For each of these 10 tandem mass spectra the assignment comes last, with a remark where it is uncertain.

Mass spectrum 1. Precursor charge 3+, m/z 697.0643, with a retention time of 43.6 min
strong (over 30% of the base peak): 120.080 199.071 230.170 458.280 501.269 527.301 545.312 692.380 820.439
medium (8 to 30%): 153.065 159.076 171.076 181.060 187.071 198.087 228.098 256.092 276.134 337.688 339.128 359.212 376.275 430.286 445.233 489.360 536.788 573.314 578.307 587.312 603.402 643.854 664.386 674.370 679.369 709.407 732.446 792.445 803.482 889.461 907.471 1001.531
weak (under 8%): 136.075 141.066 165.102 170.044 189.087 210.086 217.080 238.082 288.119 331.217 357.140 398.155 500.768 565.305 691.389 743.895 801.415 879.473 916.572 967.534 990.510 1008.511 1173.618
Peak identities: 120.080 -> Imm-F, 230.170 -> cleaved tag, 331.217 -> a1, 359.212 -> b1, 376.275 -> y1, 489.360 -> y2, 527.301 -> b3-H2O, 545.312 -> b3, 643.854 -> b9^2, 664.386 -> a4, 674.370 -> b4-H2O, 679.369 -> b10^2, 691.389 -> p-NH3^3, 692.380 -> b4, 732.446 -> y4, 803.482 -> y5
Putative peptide: (tmt)-ESVFRQIT(-h2o)NANELK(tmt) (confidence 40%) / (tmt)-ES(-h2o)VFRQITNANELK(tmt) (confidence 30%) / (tmt)-ESVFRQIT(-h2o)NAENLK(tmt) (confidence 5%)

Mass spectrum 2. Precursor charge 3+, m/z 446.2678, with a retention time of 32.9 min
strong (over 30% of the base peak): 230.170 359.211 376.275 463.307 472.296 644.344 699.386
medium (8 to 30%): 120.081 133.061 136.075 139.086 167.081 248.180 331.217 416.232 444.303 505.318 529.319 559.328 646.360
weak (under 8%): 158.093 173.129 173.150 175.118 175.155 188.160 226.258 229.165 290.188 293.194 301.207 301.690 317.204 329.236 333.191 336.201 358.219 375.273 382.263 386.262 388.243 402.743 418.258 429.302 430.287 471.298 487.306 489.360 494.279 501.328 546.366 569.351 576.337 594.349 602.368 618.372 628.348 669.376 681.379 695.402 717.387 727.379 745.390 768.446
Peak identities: 230.170 -> cleaved tag, 301.690 -> y3^2, 331.217 -> a1, 336.201 -> y4^2, 359.211 -> b1, 376.275 -> y1, 444.303 -> a2, 472.296 -> b2, 487.306 -> y2-H2O, 505.318 -> y2, 569.351 -> b3, 602.368 -> y3, 768.446 -> y5
Putative peptide: (tmt)-ELPPS(-h2o)PEK(tmt) (confidence 90%)
Chemical formula: C56[13C]8H103N11[15N]2O17 | Share of listed intensity explained: 48% | From protein: Microtubule-associated protein 4 (MAP4, P27816) | Organism: Homo sapiens

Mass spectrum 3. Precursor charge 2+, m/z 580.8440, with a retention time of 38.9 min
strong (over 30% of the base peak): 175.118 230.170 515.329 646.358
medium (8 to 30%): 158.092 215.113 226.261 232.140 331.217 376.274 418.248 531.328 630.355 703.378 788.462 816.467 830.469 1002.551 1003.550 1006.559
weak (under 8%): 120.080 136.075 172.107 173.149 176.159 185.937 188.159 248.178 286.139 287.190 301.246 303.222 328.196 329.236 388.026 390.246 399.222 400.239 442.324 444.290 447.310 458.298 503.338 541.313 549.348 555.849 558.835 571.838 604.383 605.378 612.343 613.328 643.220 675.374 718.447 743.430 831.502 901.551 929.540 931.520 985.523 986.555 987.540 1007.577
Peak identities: 158.092 -> y1-NH3, 175.118 -> y1, 215.113 -> y2-NH3, 230.170 -> cleaved tag, 232.140 -> y2, 286.139 -> internal IN(deam)G, 303.222 -> a1, 328.196 -> y3-NH3, 331.217 -> b1, 399.222 -> internal IN(deam)GL, 400.239 -> b2-H2O, 418.248 -> b2, 503.338 -> a3, 515.329 -> y5, 531.328 -> b3, 571.838 -> p-H2O^2, 613.328 -> y6-NH3, 630.355 -> y6, 646.358 -> b4, 703.378 -> b5, 743.430 -> y7, 816.467 -> b6, 830.469 -> y8, 901.551 -> a7, 929.540 -> b7, 986.555 -> b8
Putative peptide: (tmt)-TSIN(deam)GLLGR (confidence 99%)
Chemical formula: C47[13C]4H90N13[15N]O16 | Share of listed intensity explained: 70% | From protein: Protein-L-histidine N-pros-methyltransferase (METTL9, Q9H1A3) | Organism: Homo sapiens

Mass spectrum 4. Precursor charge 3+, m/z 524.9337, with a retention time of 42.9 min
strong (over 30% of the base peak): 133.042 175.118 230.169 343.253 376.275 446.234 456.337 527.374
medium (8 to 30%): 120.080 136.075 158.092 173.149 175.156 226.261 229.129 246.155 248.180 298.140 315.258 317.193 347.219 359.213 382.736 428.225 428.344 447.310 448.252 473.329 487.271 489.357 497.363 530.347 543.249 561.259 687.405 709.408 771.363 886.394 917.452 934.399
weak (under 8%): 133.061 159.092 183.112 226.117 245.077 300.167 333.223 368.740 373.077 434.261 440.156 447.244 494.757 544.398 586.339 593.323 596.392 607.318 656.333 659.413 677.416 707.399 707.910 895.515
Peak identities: 133.042 -> Imm-C(cam), 158.092 -> y1-NH3, 175.118 -> y1, 229.129 -> y2-NH3, 230.169 -> cleaved tag, 246.155 -> y2, 300.167 -> y3-NH3, 315.258 -> a1, 317.193 -> y3, 343.253 -> b1, 428.225 -> y4-H2O, 428.344 -> a2, 446.234 -> y4, 456.337 -> b2, 527.374 -> b3, 543.249 -> y5, 656.333 -> y6, 659.413 -> a4, 687.405 -> b4, 771.363 -> y7, 886.394 -> y8, 917.452 -> b6
Putative peptide: (tmt)-ILAC(cam)DDLD(-h2o)EAAR (confidence 80%)

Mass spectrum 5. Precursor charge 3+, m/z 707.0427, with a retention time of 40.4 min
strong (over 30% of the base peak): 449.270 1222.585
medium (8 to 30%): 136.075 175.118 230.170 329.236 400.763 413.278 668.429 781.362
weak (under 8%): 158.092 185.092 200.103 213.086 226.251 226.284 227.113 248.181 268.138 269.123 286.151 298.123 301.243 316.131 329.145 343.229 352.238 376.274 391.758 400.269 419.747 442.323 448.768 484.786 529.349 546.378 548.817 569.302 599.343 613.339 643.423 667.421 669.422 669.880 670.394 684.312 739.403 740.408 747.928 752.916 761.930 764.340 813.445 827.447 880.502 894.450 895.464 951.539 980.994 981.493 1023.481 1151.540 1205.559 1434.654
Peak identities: 136.075 -> Imm-Y, 158.092 -> y1-NH3, 175.118 -> y1, 185.092 -> internal PS, 200.103 -> internal AQ, 213.086 -> internal PN(deam), 230.170 -> cleaved tag, 286.151 -> y2-NH3, 298.123 -> internal PSM-H2O, 301.243 -> a1, 316.131 -> internal PSM, 329.145 -> internal AQE, 329.236 -> b1, 343.229 -> b4^2, 391.758 -> b5^2, 442.323 -> b2, 449.270 -> b6^2, 484.786 -> b7^2, 529.349 -> b3, 548.817 -> b8^2, 613.339 -> b9^2, 668.429 -> b4-NH3, 669.880 -> b10^2, 684.312 -> y5, 752.916 -> b12-H2O^2, 761.930 -> b12^2, 764.340 -> y6-NH3, 781.362 -> y6, 827.447 -> b13^2, 880.502 -> b6-NH3, 894.450 -> y7, 951.539 -> b7-NH3, 1023.481 -> y8, 1151.540 -> y9, 1205.559 -> y10-NH3, 1222.585 -> y10, 1434.654 -> y12
Putative peptide: (tmt)-VLSRPN(deam)AQELPSMYQR (confidence 99%)
Chemical formula: C89[13C]4H152N25[15N]O28S | Share of listed intensity explained: 74% | From protein: Prohibitin-2 (PHB2, Q99623) | Organism: Homo sapiens

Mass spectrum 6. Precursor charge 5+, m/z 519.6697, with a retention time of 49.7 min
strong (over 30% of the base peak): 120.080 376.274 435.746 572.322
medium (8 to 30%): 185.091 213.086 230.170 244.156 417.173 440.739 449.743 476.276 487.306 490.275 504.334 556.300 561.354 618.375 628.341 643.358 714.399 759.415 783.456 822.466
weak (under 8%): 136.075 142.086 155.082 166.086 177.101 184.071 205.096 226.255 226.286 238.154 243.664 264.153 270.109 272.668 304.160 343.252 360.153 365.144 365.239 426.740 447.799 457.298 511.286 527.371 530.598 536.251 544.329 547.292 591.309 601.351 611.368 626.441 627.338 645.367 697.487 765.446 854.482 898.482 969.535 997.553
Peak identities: 120.080 -> Imm-F, 177.101 -> internal FG-CO, 185.091 -> internal TT(-h2o), 205.096 -> internal FG, 213.086 -> internal PD, 230.170 -> cleaved tag, 244.156 -> y2-NH3^2, 272.668 -> y3-NH3^2, 343.252 -> b1, 360.153 -> internal PDF, 376.274 -> y1, 417.173 -> internal NNST, 457.298 -> b3, 487.306 -> y2-NH3, 504.334 -> y2, 544.329 -> y3-NH3, 561.354 -> y3, 572.322 -> b4, 591.309 -> y9^2, 601.351 -> y4-NH3, 618.375 -> y4, 643.358 -> b5, 714.399 -> b6, 765.446 -> y5, 822.466 -> y6, 898.482 -> b8, 969.535 -> y7, 997.553 -> b9
Putative peptide: (tmt)-IGGDAATT(-h2o)VNNSTPDFGFGGQK(tmt) (confidence 45%) / (tmt)-IGGDAAT(-h2o)TVNNSTPDFGFGGQK(tmt) (confidence 45%)
Positional isomers that this scan does not fully resolve.
From protein: Far upstream element-binding protein 2 (KHSRP, Q92945) | Organism: Homo sapiens

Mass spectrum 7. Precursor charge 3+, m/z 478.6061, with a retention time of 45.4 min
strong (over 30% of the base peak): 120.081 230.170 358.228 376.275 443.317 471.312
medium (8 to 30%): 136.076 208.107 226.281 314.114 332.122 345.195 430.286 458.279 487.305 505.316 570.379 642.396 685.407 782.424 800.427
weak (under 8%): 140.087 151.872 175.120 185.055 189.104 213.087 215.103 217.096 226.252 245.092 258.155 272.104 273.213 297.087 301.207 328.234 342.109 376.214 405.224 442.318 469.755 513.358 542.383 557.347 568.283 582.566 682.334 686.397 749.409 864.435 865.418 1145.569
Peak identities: 120.081 -> Imm-F, 215.103 -> internal VD, 217.096 -> internal D(-h2o)F-CO, 230.170 -> cleaved tag, 245.092 -> internal D(-h2o)F, 273.213 -> a1, 301.207 -> b1, 358.228 -> b2, 376.275 -> y1, 443.317 -> a3, 471.312 -> b3, 487.305 -> y2-H2O, 505.316 -> y2, 542.383 -> a4, 570.379 -> b4, 685.407 -> b5, 749.409 -> y4, 782.424 -> b6, 864.435 -> y5
Putative peptide: (tmt)-AGLVDD(-h2o)FEK(tmt) (confidence 75%) / (tmt)-AGLVDDFE(-h2o)K(tmt) (confidence 10%)
Positional isomers that this scan does not fully resolve.
From protein: ATP synthase peripheral stalk subunit d, mitochondrial (ATP5PD, O75947) | Organism: Homo sapiens

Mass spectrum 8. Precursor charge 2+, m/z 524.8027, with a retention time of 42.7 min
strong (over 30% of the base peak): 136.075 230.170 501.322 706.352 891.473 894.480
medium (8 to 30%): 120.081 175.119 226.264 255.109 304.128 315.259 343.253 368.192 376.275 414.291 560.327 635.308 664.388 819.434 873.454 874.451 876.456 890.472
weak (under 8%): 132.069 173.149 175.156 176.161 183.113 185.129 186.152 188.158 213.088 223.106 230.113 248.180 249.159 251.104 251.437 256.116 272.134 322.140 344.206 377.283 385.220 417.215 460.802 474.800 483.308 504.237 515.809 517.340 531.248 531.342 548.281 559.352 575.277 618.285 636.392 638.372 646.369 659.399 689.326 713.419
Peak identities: 136.075 -> Imm-Y, 175.119 -> y1, 230.170 -> cleaved tag, 255.109 -> y2-NH3, 272.134 -> y2, 304.128 -> internal ASY-H2O, 315.259 -> a1, 322.140 -> internal ASY, 343.253 -> b1, 368.192 -> y3-NH3, 385.220 -> y3, 414.291 -> b2, 483.308 -> b3-H2O, 501.322 -> b3, 531.248 -> y4-NH3, 548.281 -> y4, 618.285 -> y5-NH3, 635.308 -> y5, 636.392 -> a4, 646.369 -> b4-H2O, 664.388 -> b4, 689.326 -> y6-NH3, 706.352 -> y6
Putative peptide: (tmt)-LASYLD(-h2o)R (confidence 90%)
Chemical formula: C45[13C]4H78N11[15N]O13 | Share of listed intensity explained: 51% | From protein: Keratin, type I cytoskeletal 18 (KRT18, P05783) | Organism: Homo sapiens

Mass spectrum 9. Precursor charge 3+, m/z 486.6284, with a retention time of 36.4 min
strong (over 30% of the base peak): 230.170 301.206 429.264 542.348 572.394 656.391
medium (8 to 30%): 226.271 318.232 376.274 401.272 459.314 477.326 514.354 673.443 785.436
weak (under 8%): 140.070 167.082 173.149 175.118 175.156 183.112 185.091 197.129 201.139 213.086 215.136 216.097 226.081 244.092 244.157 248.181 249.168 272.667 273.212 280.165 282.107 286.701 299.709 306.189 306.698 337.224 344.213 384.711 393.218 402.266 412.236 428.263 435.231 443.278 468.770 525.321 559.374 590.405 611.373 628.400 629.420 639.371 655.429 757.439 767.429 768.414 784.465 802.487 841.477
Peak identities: no ion series assigned
Putative peptide: no confident match

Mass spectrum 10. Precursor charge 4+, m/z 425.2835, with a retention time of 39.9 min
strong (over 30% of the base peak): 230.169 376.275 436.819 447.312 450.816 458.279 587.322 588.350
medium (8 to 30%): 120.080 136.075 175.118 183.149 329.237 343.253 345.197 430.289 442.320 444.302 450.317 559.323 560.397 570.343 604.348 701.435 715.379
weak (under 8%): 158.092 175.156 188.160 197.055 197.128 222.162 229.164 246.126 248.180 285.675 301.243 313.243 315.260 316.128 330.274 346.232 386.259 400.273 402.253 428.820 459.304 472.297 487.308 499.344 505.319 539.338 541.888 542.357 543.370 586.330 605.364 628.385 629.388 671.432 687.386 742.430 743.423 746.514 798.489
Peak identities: 230.169 -> cleaved tag, 285.675 -> y3-H2O^2, 315.260 -> a1, 343.253 -> b1, 376.275 -> y1, 444.302 -> b2, 450.816 -> b4^2, 459.304 -> y2, 499.344 -> b5^2, 543.370 -> b3, 570.343 -> y3-H2O, 588.350 -> y3, 701.435 -> y4, 798.489 -> y5
Putative peptide: (tmt)-LTVK(tmt)PIET(-h2o)K(tmt) (confidence 75%) / (tmt)-LTVK(tmt)PIE(-h2o)TK(tmt) (confidence 15%)
Positional isomers that this scan does not fully resolve.
From protein: PSME3-interacting protein (PSME3IP1, Q9GZU8) | Organism: Homo sapiens

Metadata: The sample comes from Homo sapiens. Experimental condition: strain: SaOS-2; material: osteosarcoma cells; tmt mix: MST4 overexpression and empty vector control, three replicates each. The digesting enzyme was trypsin. Instrument: Orbitrap Fusion (fragmentation by HCD).